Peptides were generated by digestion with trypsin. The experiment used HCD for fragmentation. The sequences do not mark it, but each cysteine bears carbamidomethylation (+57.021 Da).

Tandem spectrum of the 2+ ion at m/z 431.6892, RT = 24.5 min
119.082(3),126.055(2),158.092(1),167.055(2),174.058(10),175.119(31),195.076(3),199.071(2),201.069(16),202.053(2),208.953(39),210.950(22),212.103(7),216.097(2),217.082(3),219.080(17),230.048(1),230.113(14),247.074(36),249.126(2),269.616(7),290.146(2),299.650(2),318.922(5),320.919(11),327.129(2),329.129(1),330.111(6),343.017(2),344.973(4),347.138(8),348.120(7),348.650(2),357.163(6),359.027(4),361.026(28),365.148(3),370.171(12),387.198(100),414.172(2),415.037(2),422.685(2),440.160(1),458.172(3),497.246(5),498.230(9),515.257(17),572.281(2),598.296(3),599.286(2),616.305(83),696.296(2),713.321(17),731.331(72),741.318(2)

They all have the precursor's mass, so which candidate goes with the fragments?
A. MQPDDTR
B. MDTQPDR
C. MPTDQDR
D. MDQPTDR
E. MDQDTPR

Option B: MDTQPDR.

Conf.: very strong
Marked peaks: 387.198 [y3+]; 616.305 [y5+]; 731.331 [y6+]; 247.074 [b2+]; 175.119 [y1+]; 219.080 [a2+]; 515.257 [y4+]; 713.321 [y6-H2O+]; 230.113 [internal TQ]; 370.171 [y3-NH3+]; 498.230 [y4-NH3+]; 348.120 [b3+]; 212.103 [internal TQ-H2O]; 330.111 [b3-H2O+]; 357.163 [y6-H2O++]; 497.246 [y4-H2O+]; 217.082 [internal DT]; 458.172 [b4-H2O+]; 598.296 [y5-H2O+]; 299.650 [y5-H2O++]; 422.685 [prec-H2O++]; 199.071 [internal DT-H2O]; 290.146 [y2+]; 249.126 [y4-H2O++]; 158.092 [y1-NH3+]